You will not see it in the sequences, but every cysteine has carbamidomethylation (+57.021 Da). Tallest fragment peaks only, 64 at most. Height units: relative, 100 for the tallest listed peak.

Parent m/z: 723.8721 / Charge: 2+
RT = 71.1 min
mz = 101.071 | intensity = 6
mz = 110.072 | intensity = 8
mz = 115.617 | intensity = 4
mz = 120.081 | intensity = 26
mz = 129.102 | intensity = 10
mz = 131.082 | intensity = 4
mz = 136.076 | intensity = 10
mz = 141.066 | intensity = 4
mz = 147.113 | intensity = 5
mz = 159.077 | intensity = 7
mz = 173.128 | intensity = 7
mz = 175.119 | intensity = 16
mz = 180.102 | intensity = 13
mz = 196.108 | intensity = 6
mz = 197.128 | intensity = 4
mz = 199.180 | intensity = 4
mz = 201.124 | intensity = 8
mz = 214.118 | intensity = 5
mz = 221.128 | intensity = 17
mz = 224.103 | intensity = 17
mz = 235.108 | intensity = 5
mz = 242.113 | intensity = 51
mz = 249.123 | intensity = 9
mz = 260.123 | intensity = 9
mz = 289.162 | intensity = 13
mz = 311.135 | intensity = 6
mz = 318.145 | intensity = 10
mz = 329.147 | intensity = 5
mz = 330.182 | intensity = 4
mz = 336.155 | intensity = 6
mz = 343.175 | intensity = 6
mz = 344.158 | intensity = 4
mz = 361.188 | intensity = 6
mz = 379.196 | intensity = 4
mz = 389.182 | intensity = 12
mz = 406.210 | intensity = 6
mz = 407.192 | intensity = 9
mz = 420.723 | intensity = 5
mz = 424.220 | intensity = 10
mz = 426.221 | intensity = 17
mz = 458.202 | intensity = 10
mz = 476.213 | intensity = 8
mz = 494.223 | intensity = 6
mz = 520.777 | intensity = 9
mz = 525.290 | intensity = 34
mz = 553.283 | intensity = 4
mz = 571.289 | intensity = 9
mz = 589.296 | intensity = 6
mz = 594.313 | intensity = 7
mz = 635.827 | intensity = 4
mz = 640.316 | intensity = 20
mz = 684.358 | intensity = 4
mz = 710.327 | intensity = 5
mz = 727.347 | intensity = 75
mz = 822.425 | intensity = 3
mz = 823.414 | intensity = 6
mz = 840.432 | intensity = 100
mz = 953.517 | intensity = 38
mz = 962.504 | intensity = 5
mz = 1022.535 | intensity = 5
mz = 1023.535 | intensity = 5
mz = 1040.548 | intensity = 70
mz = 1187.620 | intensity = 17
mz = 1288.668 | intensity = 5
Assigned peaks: imm(H) 110.07, imm(F) 120.08, a2 131.08, b2-H2O 141.07, b2 159.08, int(SI-CO) 173.13, y1 175.12, int(SI) 201.12, int(TF-CO) 221.13, int(FS) 235.11, b3-H2O 242.11, int(TF) 249.12, b3 260.12, y2 289.16, int(TFS-H2O) 318.15, int(TFS) 336.16, a4 379.20, b4-H2O 389.18, b4 407.19, y7++ 420.72, y3 426.22, b5-H2O 476.21, b5 494.22, y9++ 520.78, y4 525.29, b6-H2O 589.30, y10++ 594.31, y11-H2O++ 635.83, y5 640.32, y6-NH3 710.33, y6 727.35, y7-H2O 822.43, y7 840.43, y8 953.52, y9-H2O 1022.54, y9-H2O M+1 1023.54, y9 1040.55, y10 1187.62, y11 1288.67
Likeliest peptide: GTTFSILSDVHNR [0.99]
Theoretical neutral mass: 1445.7263 Da
Backbone bonds with an ion: 11 of 12
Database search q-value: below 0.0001

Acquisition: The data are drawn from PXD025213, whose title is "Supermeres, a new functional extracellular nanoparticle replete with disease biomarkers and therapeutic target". The analysed material came from Homo sapiens. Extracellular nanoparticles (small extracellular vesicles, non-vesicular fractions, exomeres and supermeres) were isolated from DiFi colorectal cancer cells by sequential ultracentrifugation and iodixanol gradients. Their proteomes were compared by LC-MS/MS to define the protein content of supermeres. The protease here was trypsin. Instrument: Q Exactive Plus (fragmentation by HCD).